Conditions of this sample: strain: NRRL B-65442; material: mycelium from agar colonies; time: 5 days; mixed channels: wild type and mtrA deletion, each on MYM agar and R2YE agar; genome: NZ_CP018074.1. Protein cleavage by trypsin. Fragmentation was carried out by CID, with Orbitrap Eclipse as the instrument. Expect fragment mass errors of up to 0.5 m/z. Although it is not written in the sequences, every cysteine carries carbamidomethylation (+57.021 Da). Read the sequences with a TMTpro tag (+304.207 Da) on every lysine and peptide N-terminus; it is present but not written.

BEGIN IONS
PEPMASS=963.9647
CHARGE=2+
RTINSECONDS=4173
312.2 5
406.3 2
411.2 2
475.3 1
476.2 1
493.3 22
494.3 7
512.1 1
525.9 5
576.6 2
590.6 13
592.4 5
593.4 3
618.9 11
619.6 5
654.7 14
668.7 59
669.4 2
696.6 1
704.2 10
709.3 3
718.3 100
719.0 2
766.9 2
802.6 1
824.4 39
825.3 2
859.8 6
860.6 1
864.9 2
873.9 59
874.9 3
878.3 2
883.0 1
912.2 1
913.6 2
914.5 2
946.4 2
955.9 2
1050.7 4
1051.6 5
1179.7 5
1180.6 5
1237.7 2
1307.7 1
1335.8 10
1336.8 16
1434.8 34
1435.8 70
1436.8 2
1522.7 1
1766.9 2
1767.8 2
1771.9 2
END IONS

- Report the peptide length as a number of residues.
  Residues: 14.

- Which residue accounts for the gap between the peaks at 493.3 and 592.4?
  Gap: 99.1 | Match: valine (V) | Residue mass: 99.1

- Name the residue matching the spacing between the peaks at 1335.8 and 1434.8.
  They sit 99.0 apart, and that matches valine (V) (residue mass 99.1).

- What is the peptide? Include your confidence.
  #1 TFACEHEGVVPDVY (99%)

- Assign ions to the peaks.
  406.3 [b1]; 493.3 [y4]; 494.3 [y4 13C]; 590.6 [b7^2]; 592.4 [y5]; 618.9 [b8^2]; 668.7 [b9^2]; 718.3 [b10^2]; 824.4 [b12^2]; 913.6 [b5]; 1050.7 [b6]; 1179.7 [b7]; 1180.6 [b7 13C]; 1335.8 [b9]; 1434.8 [b10]